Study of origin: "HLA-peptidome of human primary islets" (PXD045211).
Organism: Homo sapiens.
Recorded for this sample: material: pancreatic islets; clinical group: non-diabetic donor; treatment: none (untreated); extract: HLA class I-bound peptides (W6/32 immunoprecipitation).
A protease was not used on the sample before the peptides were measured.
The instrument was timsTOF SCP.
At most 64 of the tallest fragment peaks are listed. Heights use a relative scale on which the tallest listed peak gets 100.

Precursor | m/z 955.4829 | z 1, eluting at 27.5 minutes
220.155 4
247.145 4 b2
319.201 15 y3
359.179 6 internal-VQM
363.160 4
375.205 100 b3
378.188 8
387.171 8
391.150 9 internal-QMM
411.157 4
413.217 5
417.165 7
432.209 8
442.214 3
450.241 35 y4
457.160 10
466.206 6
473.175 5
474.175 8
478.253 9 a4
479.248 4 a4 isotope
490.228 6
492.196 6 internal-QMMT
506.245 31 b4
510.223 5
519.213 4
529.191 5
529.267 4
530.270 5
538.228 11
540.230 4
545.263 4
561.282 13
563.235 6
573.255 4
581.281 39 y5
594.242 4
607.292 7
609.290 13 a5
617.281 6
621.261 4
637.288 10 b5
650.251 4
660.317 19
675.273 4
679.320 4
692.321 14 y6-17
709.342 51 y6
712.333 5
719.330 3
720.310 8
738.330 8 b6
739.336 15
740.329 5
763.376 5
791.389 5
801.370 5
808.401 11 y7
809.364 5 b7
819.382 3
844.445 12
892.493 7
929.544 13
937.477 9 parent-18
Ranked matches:
  FVQMMTAK: 99%
PTMs: none
Molecular formula: C42H70N10O11S2
Calculated monoisotopic mass: 954.4667 Da
Precursor error: +9.3 ppm
Share of listed intensity explained: 57%
Bond coverage: 7 of 7
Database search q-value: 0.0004
Protein: Calmodulin-1 (CALM1, P0DP23)
Location: 142-149
Residues whose order the peaks leave open: none